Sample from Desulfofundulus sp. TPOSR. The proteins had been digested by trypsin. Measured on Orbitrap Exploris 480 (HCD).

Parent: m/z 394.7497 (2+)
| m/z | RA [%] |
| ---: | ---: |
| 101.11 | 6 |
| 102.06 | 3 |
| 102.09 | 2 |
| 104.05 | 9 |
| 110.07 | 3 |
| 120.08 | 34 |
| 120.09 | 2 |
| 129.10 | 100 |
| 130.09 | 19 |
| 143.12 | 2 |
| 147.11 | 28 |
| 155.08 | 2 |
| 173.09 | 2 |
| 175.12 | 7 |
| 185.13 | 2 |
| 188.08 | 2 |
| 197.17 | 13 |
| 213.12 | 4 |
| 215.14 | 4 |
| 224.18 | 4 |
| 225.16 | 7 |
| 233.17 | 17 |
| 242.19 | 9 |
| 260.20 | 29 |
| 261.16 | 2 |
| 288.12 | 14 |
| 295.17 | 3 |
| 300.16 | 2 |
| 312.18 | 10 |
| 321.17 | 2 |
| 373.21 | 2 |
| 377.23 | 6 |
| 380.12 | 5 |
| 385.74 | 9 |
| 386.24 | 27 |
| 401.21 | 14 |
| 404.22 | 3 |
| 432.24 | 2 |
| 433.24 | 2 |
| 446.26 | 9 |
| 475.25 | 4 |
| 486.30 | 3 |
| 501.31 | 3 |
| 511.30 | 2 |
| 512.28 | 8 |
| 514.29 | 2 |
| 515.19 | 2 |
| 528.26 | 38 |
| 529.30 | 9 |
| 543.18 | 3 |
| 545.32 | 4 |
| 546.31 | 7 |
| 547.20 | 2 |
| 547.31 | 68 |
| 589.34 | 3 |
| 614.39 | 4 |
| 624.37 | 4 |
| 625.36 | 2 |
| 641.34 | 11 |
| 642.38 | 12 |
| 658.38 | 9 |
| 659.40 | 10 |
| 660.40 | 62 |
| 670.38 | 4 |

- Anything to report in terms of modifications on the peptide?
  None.

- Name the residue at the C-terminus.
  K = lysine.

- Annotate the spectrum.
  147.11 is y1, 260.20 is y2, 446.26 is y4, 547.31 is y5, 660.40 is y6, 242.19 is b2, 529.30 is b5, 642.38 is b6, 129.10 is y1-H2O, 130.09 is y1-NH3, 224.18 is b2-H2O, 225.16 is b2-NH3, 511.30 is b5-H2O, 512.28 is b5-NH3, 624.37 is b6-H2O, 625.36 is b6-NH3, 101.11 is a1, 501.31 is a5, 614.39 is a6, 385.74 is precursor-H2O++, 386.24 is precursor-NH3++, 215.14 is internal LT, 288.12 is internal TGE, 300.16 is internal GEL, 401.21 is internal LTGE, 102.06 is immonium E

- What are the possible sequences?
  - KLTGELK	confident, 98%

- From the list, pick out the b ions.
  b2, b5 and b6.

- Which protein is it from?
  L-lactate oxidase (GFC01_11715, A0A6N7IS66, Desulfofundulus thermobenzoicus), residues 311 to 317; it is shared, with other genes numbering 1.

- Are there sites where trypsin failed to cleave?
  Cleavage was missed after K1, for a total of 1.

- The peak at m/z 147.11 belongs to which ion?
  m/z 147.11, ion y1, the last residue (K), charge 1+.